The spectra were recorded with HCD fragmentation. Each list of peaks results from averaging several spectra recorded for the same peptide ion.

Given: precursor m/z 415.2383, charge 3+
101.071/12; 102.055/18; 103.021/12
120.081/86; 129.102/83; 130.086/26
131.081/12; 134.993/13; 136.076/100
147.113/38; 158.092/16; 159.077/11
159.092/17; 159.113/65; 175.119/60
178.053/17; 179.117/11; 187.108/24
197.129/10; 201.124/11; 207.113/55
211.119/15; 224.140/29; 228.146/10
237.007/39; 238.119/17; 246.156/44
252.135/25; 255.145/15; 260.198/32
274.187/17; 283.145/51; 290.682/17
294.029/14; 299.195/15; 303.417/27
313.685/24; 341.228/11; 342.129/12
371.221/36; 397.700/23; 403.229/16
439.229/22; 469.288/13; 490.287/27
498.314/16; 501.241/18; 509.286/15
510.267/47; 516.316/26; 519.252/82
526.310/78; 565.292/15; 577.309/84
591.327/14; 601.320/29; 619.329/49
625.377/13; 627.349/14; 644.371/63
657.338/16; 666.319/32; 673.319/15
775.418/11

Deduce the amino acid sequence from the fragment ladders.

The 3+ precursor ion, m/z 415.2383, has neutral mass 1242.693 Da.

y series, read from the C-terminus, starting from water plus a proton (19.018):
y1 147.113: +128.095 = K
y2 260.198: +113.085 = L/I
y4 490.287: +230.089 = a mass that would fit E + T, or M + V
y5 619.329: +129.042 = E
y(n) 775.418: +156.089 = a mass that would fit R, or G + V
How far from the last y ion to MH+? 468.28 = a gap (residues unknown)

Reading the b ions from the N-terminus, with a proton (1.007) as the start:
b2 228.146: +227.139 = a mass that would fit A + R, or L/I + N, or Q + V
b3 341.228: +113.082 = L/I
b4 469.288: +128.060 = Q
b5 526.310: +57.022 = G
b6 625.377: +99.067 = V

Result: <227.139>LQGVE<230.089>LK, incomplete where a mass is shown. Read L as L or I.

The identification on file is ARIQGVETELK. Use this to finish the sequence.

227.139 = AR (calculated 227.138)
230.089 = TE (calculated 230.090)
Peptide mass: 1242.693 Da (calculated).

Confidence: confident, 99%
Labelled peaks:
  129.102 y1-H2O
  526.310 b5
  619.329 y5
  147.113 y1
  260.198 y2
  601.320 y5-H2O
  490.287 y4
  130.086 y1-NH3
  102.055 immonium E
  498.314 a5
  211.119 b2-NH3
  255.145 b5-NH3++
  509.286 b5-NH3
  469.288 b4
  625.377 b6
  101.071 immonium Q
  341.228 b3
  775.418 y7
  228.146 b2